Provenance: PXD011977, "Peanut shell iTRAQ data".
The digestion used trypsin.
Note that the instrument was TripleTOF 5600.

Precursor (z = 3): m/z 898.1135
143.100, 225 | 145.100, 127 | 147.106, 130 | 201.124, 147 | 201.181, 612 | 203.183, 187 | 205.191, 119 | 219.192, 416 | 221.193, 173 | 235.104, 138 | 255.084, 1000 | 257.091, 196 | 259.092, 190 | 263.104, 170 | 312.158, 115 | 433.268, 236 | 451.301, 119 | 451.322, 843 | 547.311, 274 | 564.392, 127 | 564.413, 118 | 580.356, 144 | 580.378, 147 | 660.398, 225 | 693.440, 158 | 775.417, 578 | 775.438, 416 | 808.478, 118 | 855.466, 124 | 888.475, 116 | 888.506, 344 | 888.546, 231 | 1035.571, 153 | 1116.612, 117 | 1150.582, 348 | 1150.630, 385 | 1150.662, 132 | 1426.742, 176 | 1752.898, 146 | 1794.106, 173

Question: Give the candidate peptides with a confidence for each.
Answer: (+304.21)-QNIDIFDFELSEEDLEK(+304.21) [firm, 99%]

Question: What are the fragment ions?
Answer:
  433.268 b1+
  451.322 y1+
  547.311 b2+
  580.356 y2+
  660.398 b3+
  693.440 y3+
  775.417 b4+
  808.478 y4+
  888.506 b5+
  1035.571 b6+
  1150.582 b7+

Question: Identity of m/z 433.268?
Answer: mz=433.268; ion=b1+; description=the first residue (Q), charge 1+

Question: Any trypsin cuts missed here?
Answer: Zero missed sites.

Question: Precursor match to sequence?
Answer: Theoretical m/z = 898.1320, thus error = -20.6 ppm.

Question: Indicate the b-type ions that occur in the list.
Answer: b1, b2, b3, b4, b5, b6 and b7.